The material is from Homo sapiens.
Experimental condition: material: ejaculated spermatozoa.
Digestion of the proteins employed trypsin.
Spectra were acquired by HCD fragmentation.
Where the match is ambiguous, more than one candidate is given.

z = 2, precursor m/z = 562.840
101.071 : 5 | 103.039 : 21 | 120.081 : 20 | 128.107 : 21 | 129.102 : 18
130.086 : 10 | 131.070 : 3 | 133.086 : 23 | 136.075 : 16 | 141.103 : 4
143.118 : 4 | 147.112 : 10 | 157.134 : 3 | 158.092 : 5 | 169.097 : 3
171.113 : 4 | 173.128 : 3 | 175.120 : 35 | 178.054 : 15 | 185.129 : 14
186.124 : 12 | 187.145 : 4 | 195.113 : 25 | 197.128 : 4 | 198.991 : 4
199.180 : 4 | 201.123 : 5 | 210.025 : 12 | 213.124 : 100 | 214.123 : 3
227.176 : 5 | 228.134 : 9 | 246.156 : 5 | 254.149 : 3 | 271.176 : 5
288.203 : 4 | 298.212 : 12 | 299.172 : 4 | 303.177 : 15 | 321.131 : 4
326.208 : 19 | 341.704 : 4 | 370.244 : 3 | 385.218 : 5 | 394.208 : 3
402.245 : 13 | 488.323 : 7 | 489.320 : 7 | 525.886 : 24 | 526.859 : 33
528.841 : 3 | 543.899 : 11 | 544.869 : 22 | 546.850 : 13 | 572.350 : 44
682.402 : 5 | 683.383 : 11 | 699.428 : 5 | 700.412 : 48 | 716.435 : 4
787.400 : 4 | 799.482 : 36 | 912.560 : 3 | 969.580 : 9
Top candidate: (ac)-LGIVQGIVGAR [90%]
Modifications: acetylation on the N-terminus; Formula: C50H89N15O14; Theoretical neutral mass: 1123.6713 Da; Matched intensity: 55%; Organism: Homo sapiens; Stretches of unproven order: G6-I7
Peak annotations: 175.120 (y1), 246.156 (y2), 303.177 (y3), 402.245 (y4), 572.350 (y6), 700.412 (y7), 799.482 (y8), 912.560 (y9), 969.580 (y10), 213.124 (b2), 326.208 (b3), 158.092 (y1-NH3), 385.218 (y4-NH3), 683.383 (y7-NH3), 195.113 (b2-H2O), 128.107 (a1), 185.129 (a2), 298.212 (a3), 143.118 (internal GI-CO), 171.113 (internal GI), 228.134 (internal VQ), 299.172 (internal QGI), 101.071 (imm Q)